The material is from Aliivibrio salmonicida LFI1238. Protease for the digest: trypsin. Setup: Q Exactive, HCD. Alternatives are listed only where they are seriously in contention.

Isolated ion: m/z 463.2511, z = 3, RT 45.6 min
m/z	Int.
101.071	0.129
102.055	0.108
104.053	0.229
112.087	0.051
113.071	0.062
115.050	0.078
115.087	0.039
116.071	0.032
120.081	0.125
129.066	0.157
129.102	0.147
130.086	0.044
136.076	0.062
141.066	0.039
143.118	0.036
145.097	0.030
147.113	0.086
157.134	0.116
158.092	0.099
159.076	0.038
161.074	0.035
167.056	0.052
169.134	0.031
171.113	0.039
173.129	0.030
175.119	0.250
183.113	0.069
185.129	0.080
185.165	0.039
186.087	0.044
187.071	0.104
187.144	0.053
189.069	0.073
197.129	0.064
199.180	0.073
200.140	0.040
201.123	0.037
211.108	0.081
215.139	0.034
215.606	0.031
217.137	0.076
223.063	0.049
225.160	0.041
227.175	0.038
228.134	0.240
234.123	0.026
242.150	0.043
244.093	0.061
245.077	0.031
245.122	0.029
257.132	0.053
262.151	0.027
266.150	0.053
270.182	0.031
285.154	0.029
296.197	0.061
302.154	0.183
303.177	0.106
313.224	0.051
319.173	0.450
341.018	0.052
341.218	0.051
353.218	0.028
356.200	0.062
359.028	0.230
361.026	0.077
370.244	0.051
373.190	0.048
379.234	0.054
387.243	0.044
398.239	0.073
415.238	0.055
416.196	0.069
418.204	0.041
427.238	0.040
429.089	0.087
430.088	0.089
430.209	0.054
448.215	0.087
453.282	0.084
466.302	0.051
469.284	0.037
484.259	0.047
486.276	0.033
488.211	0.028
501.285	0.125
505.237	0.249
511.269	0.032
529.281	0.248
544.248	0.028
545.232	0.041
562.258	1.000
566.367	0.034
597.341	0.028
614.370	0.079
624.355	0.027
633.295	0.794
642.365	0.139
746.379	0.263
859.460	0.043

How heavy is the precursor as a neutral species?
1386.731 Da; that is (m/z − 1.00728) times 3.

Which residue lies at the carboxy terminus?
Arginine [R].

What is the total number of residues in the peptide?
Its length is 15 residues.

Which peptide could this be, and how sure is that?
AGVLGMILAGGEGSR, probability 0.99

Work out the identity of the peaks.
175.119 = y1; 262.151 = y2; 319.173 = y3; 448.215 = y4; 505.237 = y5; 562.258 = y6; 633.295 = y7; 746.379 = y8; 859.460 = y9; 129.066 = b2; 228.134 = b3; 341.218 = b4; 398.239 = b5; 529.281 = b6; 642.365 = b7; 158.092 = y1-NH3; 245.122 = y2-NH3; 430.209 = y4-H2O; 215.606 = y4-H2O(2+); 488.211 = y5-NH3; 544.248 = y6-H2O; 545.232 = y6-NH3; 511.269 = b6-H2O; 624.355 = b7-H2O; 101.071 = a2; 200.140 = a3; 313.224 = a4; 370.244 = a5; 501.285 = a6; 614.370 = a7; 115.050 = internal-GG; 143.118 = internal-LG-CO; 157.134 = internal-LA-CO; 159.076 = internal-GE-CO; 161.074 = internal-GM-CO; 171.113 = internal-LG; 185.129 = internal-LA; 186.087 = internal-AGG; 187.071 = internal-GE; 189.069 = internal-GM; 199.180 = internal-IL-CO; 227.175 = internal-IL; 242.150 = internal-LAG; 244.093 = internal-GGE; 270.182 = internal-GVL; 302.154 = internal-LGM; 415.238 = internal-LGMI; 102.055 = imm(E); 104.053 = imm(M); 112.087 = imm(R-NH3)

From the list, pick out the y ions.
y1, y2, y3, y4, y5, y6, y7, y8 and y9.

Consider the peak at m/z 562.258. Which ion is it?
The m/z 562.258 peak is y6, meaning the last 6 residues (GGEGSR), charge 1+.